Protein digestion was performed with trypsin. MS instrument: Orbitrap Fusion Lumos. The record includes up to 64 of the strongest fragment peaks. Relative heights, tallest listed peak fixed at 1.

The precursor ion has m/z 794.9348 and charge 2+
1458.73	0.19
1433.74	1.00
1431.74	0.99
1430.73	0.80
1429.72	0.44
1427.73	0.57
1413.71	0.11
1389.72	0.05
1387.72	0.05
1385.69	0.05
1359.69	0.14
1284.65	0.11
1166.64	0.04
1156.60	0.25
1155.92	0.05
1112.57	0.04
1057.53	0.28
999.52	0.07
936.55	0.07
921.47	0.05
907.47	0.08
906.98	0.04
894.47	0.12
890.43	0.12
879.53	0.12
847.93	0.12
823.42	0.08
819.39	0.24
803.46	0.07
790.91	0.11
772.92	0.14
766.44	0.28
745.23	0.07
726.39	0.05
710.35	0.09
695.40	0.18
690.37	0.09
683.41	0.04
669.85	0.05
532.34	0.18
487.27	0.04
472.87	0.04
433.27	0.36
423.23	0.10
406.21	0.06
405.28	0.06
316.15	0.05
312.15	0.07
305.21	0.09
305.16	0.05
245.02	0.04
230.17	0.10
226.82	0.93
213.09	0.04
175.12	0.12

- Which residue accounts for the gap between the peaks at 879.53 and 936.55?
  The gap equals 57.02 and corresponds to glycine (G), which has a residue mass of 57.02.

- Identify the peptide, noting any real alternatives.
  1. [+304.2071]-QVYALGTETFR [0.99]

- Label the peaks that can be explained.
  175.12,y(1)
423.23,y(3)
710.35,y(6)
823.42,y(7)
894.47,y(8)
1057.53,y(9)
1156.60,y(10)
433.27,b(1)
532.34,b(2)
695.40,b(3)
766.44,b(4)
879.53,b(5)
936.55,b(6)
1166.64,b(8)
305.16,y(2)-NH3
406.21,y(3)-NH3
405.28,a(1)
305.21,intact tag

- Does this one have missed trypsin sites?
  None present.

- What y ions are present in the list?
  y1, y3, y6, y7, y8, y9 and y10.

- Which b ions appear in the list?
  b1, b2, b3, b4, b5, b6 and b8.

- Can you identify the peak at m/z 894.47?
  m/z 894.47 represents y(8), namely the last 8 residues (ALGTETFR), charge 1+.